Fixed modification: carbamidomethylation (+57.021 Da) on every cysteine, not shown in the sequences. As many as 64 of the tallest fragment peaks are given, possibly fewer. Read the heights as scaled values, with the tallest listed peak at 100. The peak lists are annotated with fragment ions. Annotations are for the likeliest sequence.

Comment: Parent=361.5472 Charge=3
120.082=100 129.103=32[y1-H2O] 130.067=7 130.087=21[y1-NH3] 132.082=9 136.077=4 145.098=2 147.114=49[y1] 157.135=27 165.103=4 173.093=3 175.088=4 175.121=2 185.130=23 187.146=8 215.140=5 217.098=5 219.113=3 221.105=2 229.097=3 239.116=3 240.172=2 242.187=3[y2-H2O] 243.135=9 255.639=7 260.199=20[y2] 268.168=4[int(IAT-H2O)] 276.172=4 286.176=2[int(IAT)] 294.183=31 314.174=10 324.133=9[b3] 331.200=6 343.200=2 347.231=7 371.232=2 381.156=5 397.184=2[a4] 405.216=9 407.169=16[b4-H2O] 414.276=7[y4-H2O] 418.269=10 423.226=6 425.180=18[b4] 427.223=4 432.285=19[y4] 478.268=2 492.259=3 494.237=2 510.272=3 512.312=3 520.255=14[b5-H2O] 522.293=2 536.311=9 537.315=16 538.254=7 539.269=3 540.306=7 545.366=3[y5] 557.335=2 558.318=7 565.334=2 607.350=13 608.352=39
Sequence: DAHTLIATLK
Certainty: almost certain, 99%
Molecular formula: C48H83N13O15
Monoisotopic mass: 1081.6132 Da
Precursor error: +6.1 ppm
Matched intensity: 33%
Precursor neutral mass: 1081.620 Da
Stretches of unproven order: D1-H3, A7-T8

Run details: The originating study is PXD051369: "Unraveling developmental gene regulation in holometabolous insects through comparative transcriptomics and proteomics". Organism(s): Bombyx mori. Conditions of this sample: material: whole animal; time: egg, freshly laid (white); stage: egg. Digest: trypsin. Peptides were fragmented with HCD and the spectra were recorded on Orbitrap Exploris 480.